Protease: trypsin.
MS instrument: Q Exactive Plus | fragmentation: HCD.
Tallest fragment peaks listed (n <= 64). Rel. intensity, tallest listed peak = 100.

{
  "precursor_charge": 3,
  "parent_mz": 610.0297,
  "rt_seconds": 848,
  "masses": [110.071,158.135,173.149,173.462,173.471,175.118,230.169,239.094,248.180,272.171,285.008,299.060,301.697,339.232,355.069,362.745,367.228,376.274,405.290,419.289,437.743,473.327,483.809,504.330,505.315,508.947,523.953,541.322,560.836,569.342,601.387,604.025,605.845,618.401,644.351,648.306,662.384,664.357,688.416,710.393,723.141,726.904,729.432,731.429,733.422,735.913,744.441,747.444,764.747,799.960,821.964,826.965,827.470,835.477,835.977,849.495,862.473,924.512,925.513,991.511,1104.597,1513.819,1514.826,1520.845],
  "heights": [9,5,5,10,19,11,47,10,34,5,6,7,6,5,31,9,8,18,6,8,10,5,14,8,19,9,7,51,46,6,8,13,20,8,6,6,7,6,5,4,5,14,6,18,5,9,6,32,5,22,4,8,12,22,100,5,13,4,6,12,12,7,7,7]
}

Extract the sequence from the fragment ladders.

The neutral mass is 1827.067 Da for the 3+ precursor at m/z 610.0297.

y series read C-terminus first; origin at water plus a proton (19.018):
y1 376.274: +357.256 = K(+229.16)
y2 505.315: +129.041 = E
y3 618.401: +113.086 = L/I
y4 747.444: +129.043 = E
y5 862.473: +115.029 = D
y6 991.511: +129.038 = E
y7 1104.597: +113.086 = L/I
MH+ minus the last y ion: 723.48 = possibly H + K(+229.16), after taking off the terminal +229.16 (order not shown)

Partial sequence: [723.48 Da]LEDELEK[TMT6plex]. Mass does not tell L from I, so L stands for either.

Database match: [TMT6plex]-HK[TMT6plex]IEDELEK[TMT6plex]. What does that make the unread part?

Gap 723.48 -> [TMT6plex]-HK[TMT6plex] (723.480)
Peptide mass: 1827.071 Da (calculated).

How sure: 0.99
Ion assignments: imm H at 110.071; whole tag at 230.169; a1 at 339.232; b2^2 at 362.745; b1 at 367.228; y1 at 376.274; b3^2 at 419.289; b4^2 at 483.809; y2 at 505.315; b5^2 at 541.322; prec-H2O^3 at 604.025; b6^2 at 605.845; y3 at 618.401; b7^2 at 662.384; b8^2 at 726.904; y4-H2O at 729.432; y8^2 at 731.429; y4 at 747.444; y5 at 862.473; y6 at 991.511; y7 at 1104.597